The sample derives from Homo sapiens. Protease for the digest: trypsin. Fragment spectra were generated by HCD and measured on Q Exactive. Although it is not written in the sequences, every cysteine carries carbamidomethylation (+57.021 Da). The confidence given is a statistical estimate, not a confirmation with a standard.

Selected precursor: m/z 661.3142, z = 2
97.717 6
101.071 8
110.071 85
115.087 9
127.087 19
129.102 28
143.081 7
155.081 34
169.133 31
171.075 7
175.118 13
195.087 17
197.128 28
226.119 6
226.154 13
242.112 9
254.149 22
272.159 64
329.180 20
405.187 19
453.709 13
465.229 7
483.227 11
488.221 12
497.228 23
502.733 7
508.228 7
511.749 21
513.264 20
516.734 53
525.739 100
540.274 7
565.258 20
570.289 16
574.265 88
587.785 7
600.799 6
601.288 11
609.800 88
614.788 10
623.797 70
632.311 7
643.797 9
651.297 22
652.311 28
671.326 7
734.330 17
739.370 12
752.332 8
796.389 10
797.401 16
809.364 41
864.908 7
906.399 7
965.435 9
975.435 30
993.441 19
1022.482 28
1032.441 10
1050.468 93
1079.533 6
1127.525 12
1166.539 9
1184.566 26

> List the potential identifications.
HGNRGETGPSGPVG
Posterior probability: 0.99

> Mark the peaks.
110.071 -> immonium H | 127.087 -> int(GP-CO) | 155.081 -> int(GP) | 169.133 -> int(PV-CO) | 195.087 -> b2 | 197.128 -> int(PV) | 242.112 -> int(GPS) | 254.149 -> y3-H2O | 272.159 -> y3 | 329.180 -> y4 | 405.187 -> b8 2+ | 453.709 -> b9 2+ | 465.229 -> b4 | 488.221 -> b10-H2O 2+ | 497.228 -> b10 2+ | 513.264 -> y6 | 516.734 -> b11-H2O 2+ | 525.739 -> b11 2+ | 565.258 -> b12-H2O 2+ | 570.289 -> y7 | 574.265 -> b12 2+ | 614.788 -> b13-H2O 2+ | 623.797 -> b13 2+ | 651.297 -> b6 | 652.311 -> precursor-H2O 2+ | 671.326 -> y8 | 734.330 -> b7-H2O | 752.332 -> b7 | 809.364 -> b8 | 975.435 -> b10-H2O | 993.441 -> b10 | 1032.441 -> b11-H2O | 1050.468 -> b11 | 1127.525 -> y12 | 1166.539 -> y13-H2O | 1184.566 -> y13